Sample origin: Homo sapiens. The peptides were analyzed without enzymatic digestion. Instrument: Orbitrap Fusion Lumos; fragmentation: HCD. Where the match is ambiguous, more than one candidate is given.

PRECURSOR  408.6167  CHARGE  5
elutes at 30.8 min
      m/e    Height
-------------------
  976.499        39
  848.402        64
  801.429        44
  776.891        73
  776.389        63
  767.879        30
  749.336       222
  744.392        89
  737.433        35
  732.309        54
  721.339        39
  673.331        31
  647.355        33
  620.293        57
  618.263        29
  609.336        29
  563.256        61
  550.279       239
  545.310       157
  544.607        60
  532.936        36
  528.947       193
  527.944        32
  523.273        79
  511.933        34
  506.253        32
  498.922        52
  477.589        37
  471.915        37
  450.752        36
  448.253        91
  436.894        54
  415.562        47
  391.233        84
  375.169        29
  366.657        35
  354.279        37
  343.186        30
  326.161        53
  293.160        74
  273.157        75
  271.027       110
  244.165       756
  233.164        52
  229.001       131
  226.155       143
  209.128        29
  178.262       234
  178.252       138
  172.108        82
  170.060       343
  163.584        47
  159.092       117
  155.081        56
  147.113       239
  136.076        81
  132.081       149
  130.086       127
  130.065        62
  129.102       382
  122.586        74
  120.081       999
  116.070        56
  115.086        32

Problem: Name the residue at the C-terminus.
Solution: Lysine (K).

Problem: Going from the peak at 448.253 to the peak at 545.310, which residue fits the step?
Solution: The separation is 97.057, consistent with proline (P) at residue mass 97.053.

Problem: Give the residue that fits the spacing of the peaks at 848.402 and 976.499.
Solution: Gap of 128.097 observed, consistent with residue mass 128.095 for lysine (K).

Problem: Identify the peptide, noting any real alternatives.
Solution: {"WRYNEVKKKM(+15.99)DPGFPK": 0.99}

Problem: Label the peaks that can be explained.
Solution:
| m/z | ion |
|---|---|
| 147.113 | y1 |
| 244.165 | y2 |
| 122.586 | y2++ |
| 391.233 | y3 |
| 448.253 | y4 |
| 545.310 | y5 |
| 273.157 | y5++ |
| 343.186 | b2 |
| 506.253 | b3 |
| 620.293 | b4 |
| 749.336 | b5 |
| 375.169 | b5++ |
| 848.402 | b6 |
| 976.499 | b7 |
| 498.922 | b11+++ |
| 550.279 | b13+++ |
| 129.102 | y1-H2O |
| 130.086 | y1-NH3 |
| 226.155 | y2-H2O |
| 523.273 | y9-H2O++ |
| 326.161 | b2-NH3 |
| 163.584 | b2-NH3++ |
| 732.309 | b5-NH3 |
| 366.657 | b5-NH3++ |
| 721.339 | a5 |
| 155.081 | int PG |
| 563.256 | int RYNE |
| 120.081 | imm. F |
| 136.076 | imm. Y |
| 159.092 | imm. W |

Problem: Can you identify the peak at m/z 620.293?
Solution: Ion: b4. m/z: 620.293. Corresponds to the first 4 residues (WRYN), charge 1+.

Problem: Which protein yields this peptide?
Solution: 72 kDa type IV collagenase (MMP2, P08253), residues 589 to 604.